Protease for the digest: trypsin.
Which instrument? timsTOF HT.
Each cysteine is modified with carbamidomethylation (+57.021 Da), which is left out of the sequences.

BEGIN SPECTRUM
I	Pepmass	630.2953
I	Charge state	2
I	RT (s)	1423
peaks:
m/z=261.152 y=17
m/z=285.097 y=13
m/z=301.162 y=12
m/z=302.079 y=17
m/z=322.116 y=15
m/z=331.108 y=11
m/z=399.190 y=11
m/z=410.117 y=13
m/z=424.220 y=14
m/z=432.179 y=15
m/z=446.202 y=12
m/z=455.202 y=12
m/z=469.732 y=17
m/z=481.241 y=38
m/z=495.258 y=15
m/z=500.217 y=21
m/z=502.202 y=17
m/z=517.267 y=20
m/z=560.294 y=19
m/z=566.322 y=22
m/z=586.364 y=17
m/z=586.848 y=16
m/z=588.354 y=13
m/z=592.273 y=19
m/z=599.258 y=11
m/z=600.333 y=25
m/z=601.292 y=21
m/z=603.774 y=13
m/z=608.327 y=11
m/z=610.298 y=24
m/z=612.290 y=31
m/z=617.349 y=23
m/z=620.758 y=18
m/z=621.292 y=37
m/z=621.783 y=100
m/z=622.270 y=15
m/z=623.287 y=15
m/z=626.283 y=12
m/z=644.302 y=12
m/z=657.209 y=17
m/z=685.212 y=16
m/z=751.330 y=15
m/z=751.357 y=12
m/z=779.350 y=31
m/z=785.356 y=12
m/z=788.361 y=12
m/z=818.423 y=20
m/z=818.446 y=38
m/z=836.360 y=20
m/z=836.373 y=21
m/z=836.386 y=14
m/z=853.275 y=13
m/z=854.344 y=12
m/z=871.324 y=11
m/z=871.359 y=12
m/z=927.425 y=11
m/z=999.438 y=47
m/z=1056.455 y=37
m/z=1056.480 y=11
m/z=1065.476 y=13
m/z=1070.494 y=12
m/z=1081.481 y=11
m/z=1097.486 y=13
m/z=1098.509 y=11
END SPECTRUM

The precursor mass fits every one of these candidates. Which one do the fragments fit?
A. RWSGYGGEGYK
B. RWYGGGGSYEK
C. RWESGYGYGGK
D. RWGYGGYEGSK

Choice C (RWESGYGYGGK). b and y ions that find a matching peak: 0 for A, 0 for B, 10 for C and 0 for D.

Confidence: 99%
Identified fragments: 261.152 (y3) | 424.220 (y4) | 481.241 (y5) | 644.302 (y6) | 788.361 (y8) | 779.350 (b6) | 836.373 (b7) | 999.438 (b8) | 500.217 (b8^2+) | 1056.455 (b9) | 455.202 (b3-NH3) | 599.258 (b5-NH3) | 751.357 (a6) | 621.292 (prec-H2O^2+) | 621.783 (prec-NH3^2+)